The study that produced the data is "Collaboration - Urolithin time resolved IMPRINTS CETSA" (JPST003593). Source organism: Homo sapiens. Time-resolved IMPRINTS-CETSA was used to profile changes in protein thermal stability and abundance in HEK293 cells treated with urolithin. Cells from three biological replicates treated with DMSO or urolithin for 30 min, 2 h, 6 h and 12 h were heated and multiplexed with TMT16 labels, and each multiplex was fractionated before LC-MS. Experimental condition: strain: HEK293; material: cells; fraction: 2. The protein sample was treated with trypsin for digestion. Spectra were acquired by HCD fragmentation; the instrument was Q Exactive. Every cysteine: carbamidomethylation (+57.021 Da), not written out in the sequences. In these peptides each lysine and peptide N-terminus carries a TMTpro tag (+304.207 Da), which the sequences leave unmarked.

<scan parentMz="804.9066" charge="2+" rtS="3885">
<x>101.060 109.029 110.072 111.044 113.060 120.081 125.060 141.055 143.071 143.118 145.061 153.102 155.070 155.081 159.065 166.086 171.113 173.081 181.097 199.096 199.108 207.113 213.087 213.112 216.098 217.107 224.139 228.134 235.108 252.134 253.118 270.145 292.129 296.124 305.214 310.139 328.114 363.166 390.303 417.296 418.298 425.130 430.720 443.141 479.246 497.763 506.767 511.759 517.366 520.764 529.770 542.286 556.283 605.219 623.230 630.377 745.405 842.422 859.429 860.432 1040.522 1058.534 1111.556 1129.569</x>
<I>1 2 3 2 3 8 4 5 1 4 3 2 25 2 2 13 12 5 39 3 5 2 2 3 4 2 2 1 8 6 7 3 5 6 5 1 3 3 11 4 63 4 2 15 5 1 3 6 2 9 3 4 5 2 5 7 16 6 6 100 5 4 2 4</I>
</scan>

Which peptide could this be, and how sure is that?
#1 LPDDDPTAVAGSF, 99%

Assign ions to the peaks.
mz,ion
120.08,immonium F
143.12,internal AV-CO
145.06,internal GS
166.09,y1
171.11,internal AV
181.10,internal PT-H2O
199.11,internal PT
213.09,internal PD
216.10,internal AGS
228.13,internal VAG
235.11,y2-H2O
252.13,internal PTA-H2O
253.12,y2
270.15,internal PTA
292.13,y3-H2O
305.21,intact tag
310.14,y3
328.11,internal PDD
363.17,y4-H2O
390.30,a1
418.30,b1
443.14,internal PDDD
630.38,b3
745.41,b4
842.42,b5-H2O
860.43,b5
1040.52,b7-H2O
1058.53,b7
1111.56,b8-H2O
1129.57,b8

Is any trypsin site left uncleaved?
The peptide contains none.

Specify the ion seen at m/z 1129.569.
m/z 1129.569 is labelled b8, which refers to the first 8 residues (LPDDDPTA), charge 1+.

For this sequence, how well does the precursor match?
Theory gives m/z 804.9075; the error is then -1.1 ppm.

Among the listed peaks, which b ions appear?
b1, b3, b4, b5, b7 and b8.